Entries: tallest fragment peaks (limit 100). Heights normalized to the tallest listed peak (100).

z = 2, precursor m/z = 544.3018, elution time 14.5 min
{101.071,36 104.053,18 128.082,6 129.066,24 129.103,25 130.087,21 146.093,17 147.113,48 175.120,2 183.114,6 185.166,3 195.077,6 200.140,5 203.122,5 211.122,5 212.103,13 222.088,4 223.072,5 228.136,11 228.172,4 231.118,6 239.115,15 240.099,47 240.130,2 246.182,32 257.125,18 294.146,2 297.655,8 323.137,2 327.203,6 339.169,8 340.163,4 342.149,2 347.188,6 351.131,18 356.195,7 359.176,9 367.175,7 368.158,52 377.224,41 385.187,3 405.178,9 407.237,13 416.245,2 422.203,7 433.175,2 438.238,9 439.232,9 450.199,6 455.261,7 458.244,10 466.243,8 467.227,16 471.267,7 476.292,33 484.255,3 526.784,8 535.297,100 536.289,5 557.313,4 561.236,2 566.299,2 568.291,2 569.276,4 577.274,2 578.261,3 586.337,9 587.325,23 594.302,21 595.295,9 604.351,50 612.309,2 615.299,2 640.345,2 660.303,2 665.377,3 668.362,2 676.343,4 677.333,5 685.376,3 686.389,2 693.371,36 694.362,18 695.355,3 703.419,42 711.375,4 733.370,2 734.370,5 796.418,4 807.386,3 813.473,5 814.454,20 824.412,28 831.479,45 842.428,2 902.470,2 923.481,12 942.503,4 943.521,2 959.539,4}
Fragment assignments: {"147.113": "y1", "246.182": "y2", "377.224": "y3", "476.292": "y4", "604.351": "y5", "703.419": "y6", "831.479": "y7", "416.245": "y7++", "959.539": "y8", "257.125": "b2", "385.187": "b3", "484.255": "b4", "612.309": "b5", "711.375": "b6", "842.428": "b7", "129.103": "y1-H2O", "130.087": "y1-NH3", "228.172": "y2-H2O", "587.325": "y5-NH3", "686.389": "y6-NH3", "814.454": "y7-NH3", "942.503": "y8-NH3", "239.115": "b2-H2O", "240.099": "b2-NH3", "367.175": "b3-H2O", "368.158": "b3-NH3", "466.243": "b4-H2O", "467.227": "b4-NH3", "594.302": "b5-H2O", "693.371": "b6-H2O", "694.362": "b6-NH3", "824.412": "b7-H2O", "923.481": "b8-H2O", "101.071": "a1", "535.297": "parent-H2O++", "200.140": "internal-QV-CO", "203.122": "internal-VM-CO", "228.136": "internal-QV", "231.118": "internal-VM", "327.203": "internal-VQV", "356.195": "internal-QQV", "359.176": "internal-QVM", "455.261": "internal-QVQV", "458.244": "internal-VQVM", "104.053": "M immonium"}
Best candidate: QQQVQVMVK (0.99)
Mods: none; Mass error: +3.2 ppm; Source protein: Phosphomethylpyrimidine synthase (SAMN02745219_03344, A0A1M6M6L5); Neutral mass: 1086.589 Da; Order not shown by the fragments: none

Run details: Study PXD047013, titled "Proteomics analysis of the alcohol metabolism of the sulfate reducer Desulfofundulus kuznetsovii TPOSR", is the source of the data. Source organism: Desulfofundulus sp. TPOSR. Conditions of this sample: strain: TPOSR (DSM 110707); genome: GCF_011393055.1; material: cells; treatment: lactate (20 mM) as electron donor; time: mid-exponential phase. Protein cleavage by trypsin. The instrument was Orbitrap Exploris 480, and the fragmentation method was HCD.